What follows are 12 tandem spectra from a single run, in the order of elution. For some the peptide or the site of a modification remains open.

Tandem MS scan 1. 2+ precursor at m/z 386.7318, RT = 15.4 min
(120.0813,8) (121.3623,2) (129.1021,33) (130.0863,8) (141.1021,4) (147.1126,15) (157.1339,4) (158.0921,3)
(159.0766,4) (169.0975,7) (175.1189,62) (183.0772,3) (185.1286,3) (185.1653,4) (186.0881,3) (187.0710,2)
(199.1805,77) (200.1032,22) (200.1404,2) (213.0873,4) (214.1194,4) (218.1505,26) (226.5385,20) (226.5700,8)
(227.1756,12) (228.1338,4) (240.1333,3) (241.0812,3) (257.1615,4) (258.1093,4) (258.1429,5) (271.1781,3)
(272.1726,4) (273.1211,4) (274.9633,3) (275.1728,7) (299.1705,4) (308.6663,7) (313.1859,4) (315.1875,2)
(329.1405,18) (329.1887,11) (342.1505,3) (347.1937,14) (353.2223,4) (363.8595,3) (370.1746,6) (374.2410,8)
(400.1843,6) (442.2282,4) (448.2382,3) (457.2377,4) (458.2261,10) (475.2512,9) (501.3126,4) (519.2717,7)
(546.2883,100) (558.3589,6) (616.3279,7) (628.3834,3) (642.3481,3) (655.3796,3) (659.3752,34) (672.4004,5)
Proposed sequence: LLAQEAK
P(correct): 0.98
Modified residues: none; Formula: C34H61N9O11
What each peak is: y5 at 546.2883, a2 at 199.1805, y6 at 659.3752, y1-H2O at 129.1021, y2 at 218.1505, internal AQ at 200.1032, y1 at 147.1126, y3 at 347.1937, b2 at 227.1756, y4-NH3 at 458.2261, y4 at 475.2512, y1-NH3 at 130.0863, internal AQEA at 400.1843, internal LAQ at 313.1859, internal QE at 258.1093, internal LAQE at 442.2282, y4-H2O at 457.2377, internal LA-CO at 157.1339, internal LA at 185.1286, y6-NH3 at 642.3481, y2-H2O at 200.1404

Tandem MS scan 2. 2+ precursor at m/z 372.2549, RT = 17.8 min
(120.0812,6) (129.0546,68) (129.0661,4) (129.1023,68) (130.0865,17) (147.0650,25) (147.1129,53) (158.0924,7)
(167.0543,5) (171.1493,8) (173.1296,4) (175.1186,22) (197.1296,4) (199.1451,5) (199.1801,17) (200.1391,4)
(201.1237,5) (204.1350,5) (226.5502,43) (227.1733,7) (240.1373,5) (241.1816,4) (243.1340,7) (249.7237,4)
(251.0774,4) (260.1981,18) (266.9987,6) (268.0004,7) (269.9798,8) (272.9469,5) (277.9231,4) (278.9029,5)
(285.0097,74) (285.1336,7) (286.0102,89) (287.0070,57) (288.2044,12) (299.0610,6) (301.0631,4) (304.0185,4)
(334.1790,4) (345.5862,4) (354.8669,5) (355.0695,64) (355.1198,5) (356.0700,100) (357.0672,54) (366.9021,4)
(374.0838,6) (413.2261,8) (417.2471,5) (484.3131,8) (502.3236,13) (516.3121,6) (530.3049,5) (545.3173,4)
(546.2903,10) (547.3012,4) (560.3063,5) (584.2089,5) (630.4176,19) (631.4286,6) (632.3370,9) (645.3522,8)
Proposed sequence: unknown

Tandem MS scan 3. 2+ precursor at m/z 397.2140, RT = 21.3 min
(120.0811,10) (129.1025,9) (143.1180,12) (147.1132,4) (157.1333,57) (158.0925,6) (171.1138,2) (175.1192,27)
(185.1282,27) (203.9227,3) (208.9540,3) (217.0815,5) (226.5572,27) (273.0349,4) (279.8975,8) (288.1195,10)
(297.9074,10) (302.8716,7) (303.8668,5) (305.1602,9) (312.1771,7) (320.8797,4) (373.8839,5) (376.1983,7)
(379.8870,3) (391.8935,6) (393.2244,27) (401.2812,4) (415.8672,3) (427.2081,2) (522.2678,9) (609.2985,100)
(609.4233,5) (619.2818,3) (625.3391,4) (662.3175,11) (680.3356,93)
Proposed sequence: IASEAFR
P(correct): 0.90
Modified residues: none; Formula: C35H56N10O11
What each peak is: y5 at 609.2985, y6 at 680.3356, a2 at 157.1333, y3 at 393.2244, b2 at 185.1282, y1 at 175.1192, immonium F at 120.0811, internal ASE at 288.1195, y4 at 522.2678, y2-NH3 at 305.1602, y3-NH3 at 376.1983, y1-NH3 at 158.0925, internal SE at 217.0815

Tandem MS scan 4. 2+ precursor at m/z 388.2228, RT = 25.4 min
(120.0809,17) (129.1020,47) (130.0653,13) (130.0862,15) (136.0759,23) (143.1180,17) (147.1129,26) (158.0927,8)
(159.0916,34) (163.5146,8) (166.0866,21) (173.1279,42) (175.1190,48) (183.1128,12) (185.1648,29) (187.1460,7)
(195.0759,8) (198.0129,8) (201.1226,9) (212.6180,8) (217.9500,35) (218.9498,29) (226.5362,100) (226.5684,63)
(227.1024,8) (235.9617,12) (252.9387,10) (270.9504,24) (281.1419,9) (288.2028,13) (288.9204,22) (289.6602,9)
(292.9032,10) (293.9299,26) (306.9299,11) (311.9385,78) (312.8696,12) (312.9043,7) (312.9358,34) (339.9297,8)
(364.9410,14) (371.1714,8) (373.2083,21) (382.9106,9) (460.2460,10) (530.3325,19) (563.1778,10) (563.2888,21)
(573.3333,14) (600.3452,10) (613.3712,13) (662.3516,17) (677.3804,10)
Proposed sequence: unassigned

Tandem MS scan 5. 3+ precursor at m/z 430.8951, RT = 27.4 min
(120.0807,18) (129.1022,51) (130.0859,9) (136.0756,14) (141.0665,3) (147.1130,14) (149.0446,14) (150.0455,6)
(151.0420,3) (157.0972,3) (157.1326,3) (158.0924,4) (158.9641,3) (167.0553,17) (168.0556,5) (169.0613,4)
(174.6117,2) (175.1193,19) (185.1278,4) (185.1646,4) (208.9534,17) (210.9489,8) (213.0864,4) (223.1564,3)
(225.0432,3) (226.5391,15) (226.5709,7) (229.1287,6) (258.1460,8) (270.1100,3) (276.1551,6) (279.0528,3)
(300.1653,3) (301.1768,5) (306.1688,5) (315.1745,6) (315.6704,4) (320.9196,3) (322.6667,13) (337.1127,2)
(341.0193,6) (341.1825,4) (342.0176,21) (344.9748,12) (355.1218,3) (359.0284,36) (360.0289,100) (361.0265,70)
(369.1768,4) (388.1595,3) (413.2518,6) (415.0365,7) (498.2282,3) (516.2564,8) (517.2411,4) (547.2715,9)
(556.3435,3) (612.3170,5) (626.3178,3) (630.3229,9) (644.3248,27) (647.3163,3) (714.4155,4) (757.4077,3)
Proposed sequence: QGGYKLPDGVEK
P(correct): 0.90
Modified residues: none; Formula: C57H91N15O19
What each peak is: y1-H2O at 129.1022, y6 at 644.3248, immonium Y at 136.0756, y1 at 147.1130, y6++ at 322.6667, y5 at 547.2715, y1-NH3 at 130.0859, b6-NH3 at 630.3229, y2-H2O at 258.1460, b5-H2O at 516.2564, b6-H2O++ at 315.1745, y2 at 276.1551, b5-NH3 at 517.2411, internal PDGV at 369.1768, a2 at 158.0924, b2-NH3 at 169.0613, y7 at 757.4077, internal PDG at 270.1100, b4-H2O at 388.1595, y6-H2O at 626.3178

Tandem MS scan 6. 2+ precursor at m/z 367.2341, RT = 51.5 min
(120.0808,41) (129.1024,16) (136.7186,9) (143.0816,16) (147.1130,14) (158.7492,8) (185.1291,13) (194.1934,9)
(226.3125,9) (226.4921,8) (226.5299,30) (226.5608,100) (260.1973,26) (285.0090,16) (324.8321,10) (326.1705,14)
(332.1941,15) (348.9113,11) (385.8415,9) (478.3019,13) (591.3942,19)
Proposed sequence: AALAFLK
P(correct): 0.80
Close rivals: another sequence or form (confidence 0.20)
What each peak is: immonium F at 120.0808, y2 at 260.1973, b2 at 143.0816, y1-H2O at 129.1024, y1 at 147.1130, y4 at 478.3019

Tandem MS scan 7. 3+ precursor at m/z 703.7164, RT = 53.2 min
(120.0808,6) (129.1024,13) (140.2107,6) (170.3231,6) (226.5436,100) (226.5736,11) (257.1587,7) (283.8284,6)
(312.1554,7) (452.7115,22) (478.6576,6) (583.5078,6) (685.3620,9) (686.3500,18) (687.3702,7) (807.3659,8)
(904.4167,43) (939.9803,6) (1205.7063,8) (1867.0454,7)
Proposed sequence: KGAPIKPVDISVPWNDSTGK
P(correct): 0.60
Close rivals: another sequence or form (confidence 0.40)
What each peak is: y8 at 904.4167, y8++ at 452.7115, y1-H2O at 129.1024, y7 at 807.3659, b12 at 1205.7063, internal PVD at 312.1554, b3 at 257.1587, b3-H2O++ at 120.0808

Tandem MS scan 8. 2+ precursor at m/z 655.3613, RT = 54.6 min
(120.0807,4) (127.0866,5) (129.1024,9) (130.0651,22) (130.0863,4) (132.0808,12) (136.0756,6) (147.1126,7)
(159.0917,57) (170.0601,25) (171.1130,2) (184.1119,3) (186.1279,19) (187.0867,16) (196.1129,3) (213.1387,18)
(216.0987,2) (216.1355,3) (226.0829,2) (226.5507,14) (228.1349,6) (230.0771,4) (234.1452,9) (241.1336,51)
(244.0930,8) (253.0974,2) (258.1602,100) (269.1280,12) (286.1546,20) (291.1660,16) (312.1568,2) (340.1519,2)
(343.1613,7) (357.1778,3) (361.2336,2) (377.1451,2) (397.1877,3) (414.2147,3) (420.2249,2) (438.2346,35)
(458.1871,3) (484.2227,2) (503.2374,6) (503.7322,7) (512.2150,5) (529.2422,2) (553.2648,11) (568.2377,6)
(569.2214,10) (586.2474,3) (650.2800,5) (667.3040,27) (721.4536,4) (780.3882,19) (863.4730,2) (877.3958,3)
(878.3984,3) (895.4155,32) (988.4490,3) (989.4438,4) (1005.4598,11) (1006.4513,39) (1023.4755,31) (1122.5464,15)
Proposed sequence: unidentified

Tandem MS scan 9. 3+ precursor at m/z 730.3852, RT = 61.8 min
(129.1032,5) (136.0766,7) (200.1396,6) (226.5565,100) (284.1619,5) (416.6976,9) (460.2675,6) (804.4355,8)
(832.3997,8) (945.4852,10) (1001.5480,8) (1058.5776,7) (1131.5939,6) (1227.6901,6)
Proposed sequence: SIHEPGPNIIMGANAQVALEK
P(correct): 0.60
Close rivals: another sequence or form (confidence 0.40)
What each peak is: b9 at 945.4852, b8++ at 416.6976, b8 at 832.3997, y16-H2O++ at 804.4355, b10 at 1058.5776, y11 at 1131.5939, y4 at 460.2675, y1-H2O at 129.1032

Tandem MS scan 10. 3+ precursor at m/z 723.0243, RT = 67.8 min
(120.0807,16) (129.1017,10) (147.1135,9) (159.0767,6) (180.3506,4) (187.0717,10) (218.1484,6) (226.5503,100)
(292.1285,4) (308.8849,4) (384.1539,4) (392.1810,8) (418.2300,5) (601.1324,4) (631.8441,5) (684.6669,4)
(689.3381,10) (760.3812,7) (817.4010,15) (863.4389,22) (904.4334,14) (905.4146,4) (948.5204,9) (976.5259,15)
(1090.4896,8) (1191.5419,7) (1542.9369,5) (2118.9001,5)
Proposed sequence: LFRPDSFITGESGAGNNWAK
P(correct): 0.90
Modified residues: none; Formula: C97H143N27O30
What each peak is: b7 at 863.4389, immonium F at 120.0807, y8 at 817.4010, b8 at 976.5259, y9 at 904.4334, y6 at 689.3381, y1-H2O at 129.1017, y1 at 147.1135, y11 at 1090.4896, y12 at 1191.5419, y7 at 760.3812, y2 at 218.1484

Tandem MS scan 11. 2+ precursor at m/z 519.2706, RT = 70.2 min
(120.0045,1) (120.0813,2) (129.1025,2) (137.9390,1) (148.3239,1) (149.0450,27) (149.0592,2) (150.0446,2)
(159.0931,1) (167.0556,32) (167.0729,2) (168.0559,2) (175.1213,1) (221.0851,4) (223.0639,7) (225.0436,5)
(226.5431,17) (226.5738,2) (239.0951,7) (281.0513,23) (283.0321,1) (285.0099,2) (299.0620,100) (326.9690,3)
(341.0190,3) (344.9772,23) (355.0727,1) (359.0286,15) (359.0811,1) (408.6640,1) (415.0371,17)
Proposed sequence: unknown

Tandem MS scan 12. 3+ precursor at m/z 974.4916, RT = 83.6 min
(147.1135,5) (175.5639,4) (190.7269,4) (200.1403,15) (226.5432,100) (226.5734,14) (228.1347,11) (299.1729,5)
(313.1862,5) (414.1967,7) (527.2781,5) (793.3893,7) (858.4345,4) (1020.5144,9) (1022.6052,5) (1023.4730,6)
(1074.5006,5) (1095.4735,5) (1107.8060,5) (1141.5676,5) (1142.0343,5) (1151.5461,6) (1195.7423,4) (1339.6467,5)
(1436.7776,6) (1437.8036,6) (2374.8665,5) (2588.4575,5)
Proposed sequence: NIADLIGADPKDIVFTSGATESNNM[Oxidation]AIK
P(correct): 0.90
Modified residues: oxidation on M25; Formula: C125H205N33O45S
What each peak is: a2 at 200.1403, b2 at 228.1347, y7 at 793.3893, b4 at 414.1967, y11 at 1151.5461, y9 at 1023.4730, b5 at 527.2781, y22++ at 1141.5676, b3 at 299.1729, y1 at 147.1135, y8-CH4SO at 858.4345

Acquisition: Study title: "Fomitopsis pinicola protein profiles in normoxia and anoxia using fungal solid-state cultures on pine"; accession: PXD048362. Organism of origin: Fomitopsis pinicola. The digest was prepared with trypsin. Data acquired on Orbitrap Exploris 480.